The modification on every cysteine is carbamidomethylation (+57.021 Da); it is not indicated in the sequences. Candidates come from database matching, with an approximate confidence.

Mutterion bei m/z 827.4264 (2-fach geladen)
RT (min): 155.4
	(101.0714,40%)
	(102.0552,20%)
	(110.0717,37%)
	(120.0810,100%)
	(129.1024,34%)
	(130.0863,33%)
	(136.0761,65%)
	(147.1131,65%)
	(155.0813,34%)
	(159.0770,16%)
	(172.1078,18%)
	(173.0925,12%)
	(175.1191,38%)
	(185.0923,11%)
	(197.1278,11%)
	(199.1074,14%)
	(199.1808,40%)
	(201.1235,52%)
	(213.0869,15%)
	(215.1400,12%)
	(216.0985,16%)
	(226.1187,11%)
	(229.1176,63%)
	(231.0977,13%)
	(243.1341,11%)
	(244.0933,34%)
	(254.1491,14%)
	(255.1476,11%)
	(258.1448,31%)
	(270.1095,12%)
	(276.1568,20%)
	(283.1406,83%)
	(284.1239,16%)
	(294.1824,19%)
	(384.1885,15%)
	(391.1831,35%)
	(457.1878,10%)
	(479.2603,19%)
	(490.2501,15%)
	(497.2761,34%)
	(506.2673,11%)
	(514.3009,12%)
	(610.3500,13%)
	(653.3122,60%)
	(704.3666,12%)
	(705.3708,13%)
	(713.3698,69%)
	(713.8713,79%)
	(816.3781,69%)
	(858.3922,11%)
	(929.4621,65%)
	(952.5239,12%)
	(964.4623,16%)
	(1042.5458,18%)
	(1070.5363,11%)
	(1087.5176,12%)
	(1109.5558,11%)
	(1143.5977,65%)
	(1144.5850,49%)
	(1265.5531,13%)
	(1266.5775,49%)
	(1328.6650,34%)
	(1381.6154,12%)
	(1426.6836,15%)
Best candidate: LDPGQTLIYYVDEK (confidence 0.99)
Formula: C76H116N16O25 | Calculated monoisotopic mass: 1652.8298 Da | Precursor mass error: +5.1 ppm | Matched intensity: 62% | Taxon: Homo sapiens | Observed mass: 1652.838 Da | Residues the ladder does not order: L1-D2, G4-Q5
Fragment assignments:
* 101.0714 = Q immonium
* 102.0552 = E immonium
* 129.1024 = y1-H2O+
* 130.0863 = y1-NH3+
* 136.0761 = Y immonium
* 147.1131 = y1+
* 155.0813 = internal PG
* 185.0923 = internal DP-CO
* 197.1278 = internal TL-H2O
* 201.1235 = a2+
* 213.0869 = internal DP
* 215.1400 = internal TL
* 229.1176 = b2+
* 258.1448 = y2-H2O+
* 270.1095 = internal DPG
* 276.1568 = y2+
* 283.1406 = internal PGQ
* 384.1885 = internal PGQT
* 391.1831 = y3+
* 490.2501 = y4+
* 497.2761 = internal PGQTL
* 653.3122 = y5+
* 704.3666 = y12-H2O++
* 713.3698 = y12++
* 713.8713 = y12++ isotope
* 816.3781 = y6+
* 929.4621 = y7+
* 1042.5458 = y8+
* 1143.5977 = y9+
* 1328.6650 = y11+

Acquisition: The sample was taken from Homo sapiens. Sample details: strain: MCF7; material: cell line. Fragmentation by HCD.